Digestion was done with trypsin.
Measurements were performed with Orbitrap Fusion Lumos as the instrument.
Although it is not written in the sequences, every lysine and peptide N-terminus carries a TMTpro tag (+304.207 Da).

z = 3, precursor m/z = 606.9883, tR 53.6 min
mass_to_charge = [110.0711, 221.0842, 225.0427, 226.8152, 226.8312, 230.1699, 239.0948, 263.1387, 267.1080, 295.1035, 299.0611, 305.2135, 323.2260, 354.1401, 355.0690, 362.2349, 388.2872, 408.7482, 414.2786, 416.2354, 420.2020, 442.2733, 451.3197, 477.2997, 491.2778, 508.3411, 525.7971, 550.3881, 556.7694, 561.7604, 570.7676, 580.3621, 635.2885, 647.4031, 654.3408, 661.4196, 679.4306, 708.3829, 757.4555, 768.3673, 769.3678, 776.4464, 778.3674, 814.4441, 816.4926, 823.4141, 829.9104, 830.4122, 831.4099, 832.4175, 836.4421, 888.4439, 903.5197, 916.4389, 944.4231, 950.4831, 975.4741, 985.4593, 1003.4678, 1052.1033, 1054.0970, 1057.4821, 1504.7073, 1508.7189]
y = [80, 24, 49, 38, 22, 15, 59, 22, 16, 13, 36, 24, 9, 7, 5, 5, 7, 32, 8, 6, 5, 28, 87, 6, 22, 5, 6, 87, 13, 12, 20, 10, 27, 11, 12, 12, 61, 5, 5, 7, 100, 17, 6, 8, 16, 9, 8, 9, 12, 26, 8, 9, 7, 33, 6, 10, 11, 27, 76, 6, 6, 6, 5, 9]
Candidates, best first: {"GEYDFSHEVK": 0.99}
Formula: C70[13C]14H125N15[15N]4O25
Theoretical neutral mass: 1817.9445 Da
Bond coverage: 9 of 9
Fragment matches:
Imm-H: 110.07
HE internal: 267.11
intact tag: 305.21
SHE internal: 354.14
b1+: 362.23
y4++: 408.75
y1+: 451.32
b2+: 491.28
y6++: 525.80
y2+: 550.39
b7-H2O++: 561.76
b7++: 570.77
b8++: 635.29
b3+: 654.34
y3-H2O+: 661.42
y3+: 679.43
b4+: 769.37
y4+: 816.49
a5+: 888.44
y5+: 903.52
b5+: 916.44
a6+: 975.47
b6-H2O+: 985.46
b6+: 1003.47